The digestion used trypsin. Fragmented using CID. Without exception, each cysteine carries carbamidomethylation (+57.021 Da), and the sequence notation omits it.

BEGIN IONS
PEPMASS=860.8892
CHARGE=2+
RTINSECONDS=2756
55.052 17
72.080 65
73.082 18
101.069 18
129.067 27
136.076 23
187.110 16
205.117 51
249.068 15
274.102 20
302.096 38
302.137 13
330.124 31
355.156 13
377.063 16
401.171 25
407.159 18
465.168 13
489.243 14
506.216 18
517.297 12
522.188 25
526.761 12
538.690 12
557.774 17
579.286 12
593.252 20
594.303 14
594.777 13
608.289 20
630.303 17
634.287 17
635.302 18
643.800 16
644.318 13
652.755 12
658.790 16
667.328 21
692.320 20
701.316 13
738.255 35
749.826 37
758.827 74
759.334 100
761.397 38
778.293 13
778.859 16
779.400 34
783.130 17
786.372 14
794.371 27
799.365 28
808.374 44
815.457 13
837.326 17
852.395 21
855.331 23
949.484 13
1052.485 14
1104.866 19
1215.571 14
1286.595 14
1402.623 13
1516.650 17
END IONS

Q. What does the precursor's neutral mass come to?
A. Neutral mass = 2 × (m/z − 1.00728) = 1719.764 Da.

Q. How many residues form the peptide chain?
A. Number of residues: 16.

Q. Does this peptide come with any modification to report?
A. No.

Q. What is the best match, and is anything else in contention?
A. EAQIHSISEGYADDVS
Probability: 0.99

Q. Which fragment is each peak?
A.
mz,ion
205.117,y2
855.331,y8
579.286,b5
779.400,b7
1052.485,b10
1215.571,b11
608.289,b11(2+)
1286.595,b12
643.800,b12(2+)
701.316,b13(2+)
1516.650,b14
758.827,b14(2+)
187.110,y2-H2O
302.137,y3-H2O
837.326,y8-H2O
761.397,b7-H2O
749.826,b14-H2O(2+)
799.365,b15-H2O(2+)
274.102,internal SEG
302.096,internal ADD
72.080,imm V
101.069,imm Q
136.076,imm Y
759.334,b14(2+)+i

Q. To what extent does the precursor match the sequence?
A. The deviation from the calculated m/z of 860.8867 is +2.9 ppm.

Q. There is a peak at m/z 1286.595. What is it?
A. m/z 1286.595 represents b12, namely the first 12 residues (EAQIHSISEGYA), charge 1+.

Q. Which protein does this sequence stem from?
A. Photosynthetic protein synthase I (HFX_1248, I3R401), residues 101 to 116.